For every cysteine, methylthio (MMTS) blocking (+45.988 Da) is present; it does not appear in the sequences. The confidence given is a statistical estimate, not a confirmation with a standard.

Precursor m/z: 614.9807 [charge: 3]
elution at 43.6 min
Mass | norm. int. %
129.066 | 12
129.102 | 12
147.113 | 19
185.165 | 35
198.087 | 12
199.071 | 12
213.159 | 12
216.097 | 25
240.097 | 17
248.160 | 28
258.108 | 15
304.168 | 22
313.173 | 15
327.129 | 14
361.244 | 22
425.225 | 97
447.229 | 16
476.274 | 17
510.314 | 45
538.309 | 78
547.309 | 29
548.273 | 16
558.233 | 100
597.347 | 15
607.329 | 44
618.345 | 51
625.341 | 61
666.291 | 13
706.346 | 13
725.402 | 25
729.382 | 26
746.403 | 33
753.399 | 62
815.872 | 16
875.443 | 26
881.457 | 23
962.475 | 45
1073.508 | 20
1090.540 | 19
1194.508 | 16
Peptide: RGPNISQQSEQAADLTK
Confidence: near certain, 99%
Elemental formula: C75H127N25O29 | Monoisotopic mass: 1841.9232 Da | Matched intensity: 77% | Backbone bonds with an ion: 13 of 16 | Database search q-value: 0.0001 | Residues whose order the peaks leave open: R1-N4
Identified fragments: 425.225 is b4, 538.309 is b5, 753.399 is b7, 625.341 is b6, 618.345 is y6, 510.314 is a5, 962.475 is y9, 607.329 is b6-H2O, 746.403 is y7, 547.309 is y5, 248.160 is y2, 729.382 is y7-NH3, 875.443 is y8, 725.402 is a7, 216.097 is int SQ, 881.457 is b8, 361.244 is y3, 304.168 is b6-H2O++, 1073.508 is y10-NH3, 147.113 is y1, 1090.540 is y10, 476.274 is y4, 240.097 is int EQ-H2O, 597.347 is a6, 313.173 is b6++, 258.108 is int EQ, 129.102 is y1-H2O, 198.087 is int SQ-H2O

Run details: The sample was sourced from Marchantia polymorpha. The digesting enzyme was trypsin. Acquisition: HCD on Orbitrap Exploris 480.